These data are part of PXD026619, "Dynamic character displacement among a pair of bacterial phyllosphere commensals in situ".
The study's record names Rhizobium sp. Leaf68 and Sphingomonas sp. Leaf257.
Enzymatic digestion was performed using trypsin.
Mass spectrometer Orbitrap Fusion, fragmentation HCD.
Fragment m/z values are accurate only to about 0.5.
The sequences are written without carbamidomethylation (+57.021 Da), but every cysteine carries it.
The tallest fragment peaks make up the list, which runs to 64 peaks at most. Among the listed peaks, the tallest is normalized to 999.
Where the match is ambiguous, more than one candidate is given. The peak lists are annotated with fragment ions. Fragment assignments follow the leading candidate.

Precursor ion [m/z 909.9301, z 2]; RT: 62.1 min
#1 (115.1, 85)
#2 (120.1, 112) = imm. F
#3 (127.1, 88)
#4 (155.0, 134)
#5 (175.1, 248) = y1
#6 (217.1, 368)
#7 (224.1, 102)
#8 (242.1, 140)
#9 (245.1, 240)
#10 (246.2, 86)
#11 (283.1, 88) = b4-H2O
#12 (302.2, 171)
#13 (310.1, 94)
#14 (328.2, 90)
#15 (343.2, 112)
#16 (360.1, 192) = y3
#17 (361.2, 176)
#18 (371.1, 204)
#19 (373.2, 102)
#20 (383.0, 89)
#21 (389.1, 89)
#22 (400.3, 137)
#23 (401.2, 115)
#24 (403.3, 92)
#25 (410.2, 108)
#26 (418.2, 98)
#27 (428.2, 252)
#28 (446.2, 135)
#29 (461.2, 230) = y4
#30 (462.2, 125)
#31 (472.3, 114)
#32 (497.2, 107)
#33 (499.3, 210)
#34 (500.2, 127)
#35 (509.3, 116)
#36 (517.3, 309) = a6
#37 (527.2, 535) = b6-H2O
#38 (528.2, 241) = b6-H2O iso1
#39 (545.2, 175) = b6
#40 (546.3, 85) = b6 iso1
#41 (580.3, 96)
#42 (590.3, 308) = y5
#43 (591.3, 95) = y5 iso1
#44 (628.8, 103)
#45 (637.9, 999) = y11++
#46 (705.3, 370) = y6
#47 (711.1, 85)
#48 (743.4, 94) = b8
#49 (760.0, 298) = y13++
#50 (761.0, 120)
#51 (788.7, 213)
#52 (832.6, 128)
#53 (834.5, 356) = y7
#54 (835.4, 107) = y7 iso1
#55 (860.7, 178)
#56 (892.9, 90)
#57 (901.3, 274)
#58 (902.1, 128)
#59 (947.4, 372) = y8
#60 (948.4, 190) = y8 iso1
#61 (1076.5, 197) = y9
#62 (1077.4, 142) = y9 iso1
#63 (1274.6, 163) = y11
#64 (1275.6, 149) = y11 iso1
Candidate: VGSGPFPTELEDETGQR 99%
Calculated monoisotopic mass: 1817.8432 Da
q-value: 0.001
From protein: Adenylosuccinate synthetase (purA, A0ABU5LM32)
Location: 272-288
Neutral mass: 1817.846 Da
Residues the ladder does not order: V1-G4, P5-F6, P7-T8, G15-Q16